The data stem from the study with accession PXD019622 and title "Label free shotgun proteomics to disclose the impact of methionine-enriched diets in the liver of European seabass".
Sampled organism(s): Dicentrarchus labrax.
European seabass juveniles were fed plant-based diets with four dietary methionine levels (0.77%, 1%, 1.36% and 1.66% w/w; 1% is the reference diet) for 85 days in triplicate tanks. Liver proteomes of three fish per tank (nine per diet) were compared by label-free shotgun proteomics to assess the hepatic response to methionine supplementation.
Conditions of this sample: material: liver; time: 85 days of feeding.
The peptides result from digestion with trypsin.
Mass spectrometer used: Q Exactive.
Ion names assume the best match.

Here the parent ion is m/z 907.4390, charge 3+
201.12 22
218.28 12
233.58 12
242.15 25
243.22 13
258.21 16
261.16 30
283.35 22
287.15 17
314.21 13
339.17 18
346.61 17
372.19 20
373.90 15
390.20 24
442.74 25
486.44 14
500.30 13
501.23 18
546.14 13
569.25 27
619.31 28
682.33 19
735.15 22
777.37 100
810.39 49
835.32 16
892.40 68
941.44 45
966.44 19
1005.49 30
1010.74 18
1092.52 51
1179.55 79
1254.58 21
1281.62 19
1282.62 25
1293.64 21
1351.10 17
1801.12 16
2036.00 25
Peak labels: 261.16 (y(2) +NK); 390.20 (y(3) +E); 619.31 (y(5) +TQ); 777.37 (y(7) +GT); 892.40 (y(8) +D); 1005.49 (y(9) +L); 1092.52 (y(10) +S); 1179.55 (y(11) +S); 1281.62 (b(12)); 372.19 (y(3)-H2O); 501.23 (y(4)-NH3); 201.12 (int(SL)); 242.15 (int(LQ)); 314.21 (int(SLL)); 1282.62 (b(12) M+1)
Proposed peptides:
1. NATDAYFSLLQGFISSLDGTTQENK (90%)
Mods: none
Formula: C119H182N30O43
Calculated monoisotopic mass: 2719.2977 Da
Mass error: -0.9 ppm
Intensity explained: 51%
Bonds covered: 9 of 24
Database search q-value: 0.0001
Measured neutral mass: 2719.295 Da
Order taken from the database: N1-G12, F13-I14, G19-T20, T21-Q22, N24-K25